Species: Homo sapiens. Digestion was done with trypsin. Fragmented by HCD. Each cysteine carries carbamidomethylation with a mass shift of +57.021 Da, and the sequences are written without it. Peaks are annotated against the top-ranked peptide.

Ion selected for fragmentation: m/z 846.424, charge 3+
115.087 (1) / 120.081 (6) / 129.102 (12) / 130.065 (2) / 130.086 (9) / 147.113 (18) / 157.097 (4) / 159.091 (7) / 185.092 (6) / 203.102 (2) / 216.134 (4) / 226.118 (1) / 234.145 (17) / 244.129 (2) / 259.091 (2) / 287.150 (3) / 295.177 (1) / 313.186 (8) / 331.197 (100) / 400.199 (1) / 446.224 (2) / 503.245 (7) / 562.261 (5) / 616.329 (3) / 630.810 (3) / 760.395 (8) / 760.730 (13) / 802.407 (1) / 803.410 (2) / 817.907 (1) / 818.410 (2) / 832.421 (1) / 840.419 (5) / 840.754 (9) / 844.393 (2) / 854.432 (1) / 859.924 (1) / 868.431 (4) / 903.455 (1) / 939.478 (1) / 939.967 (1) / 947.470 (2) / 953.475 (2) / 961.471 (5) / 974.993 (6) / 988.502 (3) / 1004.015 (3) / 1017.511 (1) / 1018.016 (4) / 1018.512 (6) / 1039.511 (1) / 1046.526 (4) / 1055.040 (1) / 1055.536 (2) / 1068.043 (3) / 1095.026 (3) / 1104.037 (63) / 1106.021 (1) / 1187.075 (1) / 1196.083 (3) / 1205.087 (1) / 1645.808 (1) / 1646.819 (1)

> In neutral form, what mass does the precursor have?
It is 2536.250 Da, since (m/z − 1.00728) × 3 gives that value.

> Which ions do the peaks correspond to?
147.113: y1 +K | 234.145: y2 +S | 331.197: y3 +P | 446.224: y4 +D | 503.245: y5 +G | 616.329: y6 +L | 802.407: y7 +W | 903.455: y8 +T | 988.502: y17^2+ | 760.395: y19^3+ +FR | 803.410: y20^3+ +E | 259.091: b2 +EE | 562.261: b4 +FR | 844.393: b7 +PNA | 630.810: b10^2+ +PYR | 817.907: b13^2+ +IFN | 868.431: b14^2+ +T | 961.471: b15^2+ +W | 1018.016: b16^2+ +L | 1046.526: b17^2+ +G | 1104.037: b18^2+ +D | 1196.083: b20^2+ +PS | 129.102: y1-H2O | 130.086: y1-NH3 | 216.134: y2-H2O | 313.186: y3-H2O | 157.097: y3-H2O^2+ | 859.924: b14-NH3^2+ | 1095.026: b18-H2O^2+ | 1187.075: b20-H2O^2+ | 840.419: p-H2O^3+ | 840.754: p-NH3^3+ | 185.092: internal PS | 120.081: F immonium | 159.091: W immonium | 760.730: y19^3+ iso1 | 818.410: b13^2+ iso1 | 1018.512: b16^2+ iso1

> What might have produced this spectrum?
EEFRPNAPYRIFNTWLGDPSK, confident